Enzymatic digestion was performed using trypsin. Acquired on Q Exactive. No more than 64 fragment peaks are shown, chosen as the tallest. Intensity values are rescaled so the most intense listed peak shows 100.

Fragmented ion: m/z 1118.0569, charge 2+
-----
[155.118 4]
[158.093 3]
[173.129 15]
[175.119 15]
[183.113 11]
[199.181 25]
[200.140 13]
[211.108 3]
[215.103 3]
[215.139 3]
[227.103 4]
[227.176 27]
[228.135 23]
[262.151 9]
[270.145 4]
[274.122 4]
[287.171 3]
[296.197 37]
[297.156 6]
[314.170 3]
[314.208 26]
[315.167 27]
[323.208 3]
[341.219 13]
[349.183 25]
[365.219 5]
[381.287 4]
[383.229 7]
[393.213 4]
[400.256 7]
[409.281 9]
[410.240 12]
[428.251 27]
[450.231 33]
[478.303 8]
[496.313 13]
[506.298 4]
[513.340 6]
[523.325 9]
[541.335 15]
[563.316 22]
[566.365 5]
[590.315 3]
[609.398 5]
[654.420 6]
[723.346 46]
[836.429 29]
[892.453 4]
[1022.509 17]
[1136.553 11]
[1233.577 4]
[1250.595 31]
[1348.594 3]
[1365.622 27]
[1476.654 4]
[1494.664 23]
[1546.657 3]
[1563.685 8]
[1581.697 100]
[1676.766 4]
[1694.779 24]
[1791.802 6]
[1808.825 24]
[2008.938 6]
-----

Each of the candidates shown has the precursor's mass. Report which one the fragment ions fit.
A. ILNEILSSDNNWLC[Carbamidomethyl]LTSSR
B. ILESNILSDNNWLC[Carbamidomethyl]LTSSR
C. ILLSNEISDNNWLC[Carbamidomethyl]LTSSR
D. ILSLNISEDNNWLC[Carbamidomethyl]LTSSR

D, which is ILSLNISEDNNWLC[Carbamidomethyl]LTSSR.

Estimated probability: 99%
Marked peaks:
1581.70 → y13
723.35 → y6
296.20 → b3-H2O
450.23 → y4
1250.60 → y10
836.43 → y7
1365.62 → y11
315.17 → SLN internal
227.18 → b2
428.25 → LSLN internal
314.21 → b3
349.18 → y3
199.18 → a2
1808.83 → y15
1694.78 → y14
1494.66 → y12
228.14 → LN internal
563.32 → y5
1022.51 → y8
541.34 → b5
175.12 → y1
200.14 → LN-CO internal
341.22 → LNI internal
1136.55 → y9
409.28 → b4-H2O
523.33 → b5-H2O
262.15 → y2
1563.69 → y13-H2O
297.16 → SLN-H2O internal
1791.80 → y15-NH3
2008.94 → y17
513.34 → a5
654.42 → b6
1233.58 → y10-NH3
274.12 → LC[Carbamidomethyl] internal
1476.65 → y12-H2O
1676.77 → y14-H2O
1348.59 → y11-NH3
158.09 → y1-NH3
215.14 → LT internal